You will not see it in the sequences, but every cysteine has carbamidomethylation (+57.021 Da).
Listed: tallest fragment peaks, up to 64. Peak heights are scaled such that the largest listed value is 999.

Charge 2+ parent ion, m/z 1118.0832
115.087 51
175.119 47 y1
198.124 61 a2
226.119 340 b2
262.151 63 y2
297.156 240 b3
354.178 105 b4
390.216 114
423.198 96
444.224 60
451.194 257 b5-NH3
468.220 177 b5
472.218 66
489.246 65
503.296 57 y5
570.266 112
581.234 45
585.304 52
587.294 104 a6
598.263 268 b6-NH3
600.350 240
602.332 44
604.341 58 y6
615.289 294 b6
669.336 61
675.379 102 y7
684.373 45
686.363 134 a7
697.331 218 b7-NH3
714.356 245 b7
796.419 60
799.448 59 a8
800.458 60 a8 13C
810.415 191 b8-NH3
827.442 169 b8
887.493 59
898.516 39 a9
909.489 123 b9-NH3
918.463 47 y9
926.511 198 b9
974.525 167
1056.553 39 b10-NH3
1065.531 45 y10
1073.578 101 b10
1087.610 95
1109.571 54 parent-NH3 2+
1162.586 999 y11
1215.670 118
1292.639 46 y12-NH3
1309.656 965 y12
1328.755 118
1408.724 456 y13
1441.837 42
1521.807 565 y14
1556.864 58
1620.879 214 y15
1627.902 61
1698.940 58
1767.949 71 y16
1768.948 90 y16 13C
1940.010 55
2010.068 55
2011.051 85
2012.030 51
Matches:
1. PQAGNFVLVFPFNEATLGASR (very strong)
Calculated mass: 2234.1484 Da; Matched intensity: 77%; Source protein: Probable tubulin polyglutamylase TTLL2 (TTLL2, Q9BWV7); Position in protein: 551-571; Neutral mass: 2234.152 Da; Residues whose order the peaks leave open: P1-Q2, N13-E14, L17-A19

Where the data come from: The specimen is from Homo sapiens. Ions fragmented via HCD.